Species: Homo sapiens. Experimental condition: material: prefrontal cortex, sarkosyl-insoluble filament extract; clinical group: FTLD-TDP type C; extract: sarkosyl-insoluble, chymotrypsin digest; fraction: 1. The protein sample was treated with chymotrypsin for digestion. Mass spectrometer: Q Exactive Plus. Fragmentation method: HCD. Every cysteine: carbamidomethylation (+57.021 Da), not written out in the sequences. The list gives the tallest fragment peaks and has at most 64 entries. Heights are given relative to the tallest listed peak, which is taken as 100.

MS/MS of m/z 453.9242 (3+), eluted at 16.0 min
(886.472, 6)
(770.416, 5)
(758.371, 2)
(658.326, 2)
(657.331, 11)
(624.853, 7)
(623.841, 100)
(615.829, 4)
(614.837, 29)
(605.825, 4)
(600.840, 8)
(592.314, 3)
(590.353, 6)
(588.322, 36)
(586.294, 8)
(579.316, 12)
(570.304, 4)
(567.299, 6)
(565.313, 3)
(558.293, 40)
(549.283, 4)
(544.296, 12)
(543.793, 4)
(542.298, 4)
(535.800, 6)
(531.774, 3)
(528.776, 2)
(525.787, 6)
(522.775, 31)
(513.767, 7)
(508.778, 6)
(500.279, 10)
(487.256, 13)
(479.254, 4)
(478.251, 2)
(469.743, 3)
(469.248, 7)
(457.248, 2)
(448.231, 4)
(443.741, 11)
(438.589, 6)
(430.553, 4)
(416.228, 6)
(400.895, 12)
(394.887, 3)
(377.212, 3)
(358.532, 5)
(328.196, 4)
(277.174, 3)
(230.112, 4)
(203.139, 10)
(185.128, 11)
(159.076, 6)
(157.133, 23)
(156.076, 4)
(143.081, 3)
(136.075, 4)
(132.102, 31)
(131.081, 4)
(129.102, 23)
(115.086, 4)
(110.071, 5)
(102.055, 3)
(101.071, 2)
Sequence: IAARKDDTKSAAL
Confidence: 65%
Other candidates: AARKDDTKSAALL (35%)
The fragments do not clearly separate these candidates.
Assigned peaks, assuming the first: 115.086 is int. AA-CO; 131.081 is int. SA-CO; 132.102 is y1; 143.081 is int. AA; 157.133 is a2; 159.076 is int. SA; 185.128 is b2; 203.139 is y2; 230.112 is int. SAA; 328.196 is b6²⁺; 416.228 is y12³⁺; 500.279 is b9²⁺; 543.793 is b10²⁺; 544.296 is y10-NH3²⁺; 579.316 is b11²⁺; 588.322 is y11²⁺; 590.353 is y6; 605.825 is b12-H2O²⁺; 614.837 is b12²⁺; 623.841 is y12²⁺; 770.416 is b7